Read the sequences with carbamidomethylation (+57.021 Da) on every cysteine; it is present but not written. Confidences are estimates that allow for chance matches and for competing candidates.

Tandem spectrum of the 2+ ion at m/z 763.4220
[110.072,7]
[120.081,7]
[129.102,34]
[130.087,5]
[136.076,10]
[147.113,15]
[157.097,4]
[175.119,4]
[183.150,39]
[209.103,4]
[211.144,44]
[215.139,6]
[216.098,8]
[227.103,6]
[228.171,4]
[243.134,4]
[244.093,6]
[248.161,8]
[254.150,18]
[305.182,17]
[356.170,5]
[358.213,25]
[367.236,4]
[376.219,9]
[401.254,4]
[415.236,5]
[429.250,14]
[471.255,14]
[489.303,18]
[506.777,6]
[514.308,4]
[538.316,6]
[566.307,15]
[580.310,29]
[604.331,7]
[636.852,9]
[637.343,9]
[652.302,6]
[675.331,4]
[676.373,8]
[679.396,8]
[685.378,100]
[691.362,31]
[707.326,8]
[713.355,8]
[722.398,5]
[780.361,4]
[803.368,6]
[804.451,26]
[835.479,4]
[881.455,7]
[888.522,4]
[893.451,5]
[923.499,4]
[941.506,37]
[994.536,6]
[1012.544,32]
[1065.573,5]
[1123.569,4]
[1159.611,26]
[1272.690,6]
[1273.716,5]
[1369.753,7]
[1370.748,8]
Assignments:
m/z 110.072: Imm-H
m/z 120.081: Imm-F
m/z 129.102: a2
m/z 130.087: y1-NH3
m/z 147.113: y1
m/z 157.097: b2
m/z 183.150: internal PL-CO
m/z 209.103: internal AH
m/z 211.144: internal PL
m/z 248.161: y2
m/z 254.150: b3
m/z 305.182: y3
m/z 356.170: internal FAH
m/z 358.213: y4-H2O
m/z 367.236: b4
m/z 376.219: y4
m/z 429.250: internal PLFA
m/z 471.255: y9 2+
m/z 489.303: y5
m/z 506.777: y10 2+
m/z 514.308: b5
m/z 566.307: internal PLFAH
m/z 580.310: y11 2+
m/z 604.331: y6
m/z 636.852: y12 2+
m/z 676.373: y13-H2O 2+
m/z 679.396: internal PLFAHI
m/z 685.378: y13 2+
m/z 691.362: y7
m/z 722.398: b7
m/z 804.451: y8
m/z 835.479: b8
m/z 923.499: y9-H2O
m/z 941.506: y9
m/z 994.536: y10-H2O
m/z 1012.544: y10
m/z 1159.611: y11
m/z 1272.690: y12
m/z 1369.753: y13
m/z 1370.748: y13 isotope
Sequences that fit:
* GVPLFAHISDLAGTK (99%)
Molecular formula: C70H112N18O20 | Precursor error: -0.4 ppm | Matched intensity: 83% | Bond coverage: 13 of 14 | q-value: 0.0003 | From protein: Enolase (BJF96_g7533, A0A2J8FR21) | Location: 127-141 | Organism: Verticillium dahliae

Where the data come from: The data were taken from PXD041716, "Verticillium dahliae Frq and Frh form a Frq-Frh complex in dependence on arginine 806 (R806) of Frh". Derived from Verticillium dahliae JR2. Experimental condition: strain: JR2; material: mycelium; medium: simulated xylem medium (liquid); time: 2 days. Proteins were digested with trypsin. Instrument: Q Exactive HF; fragmentation: HCD.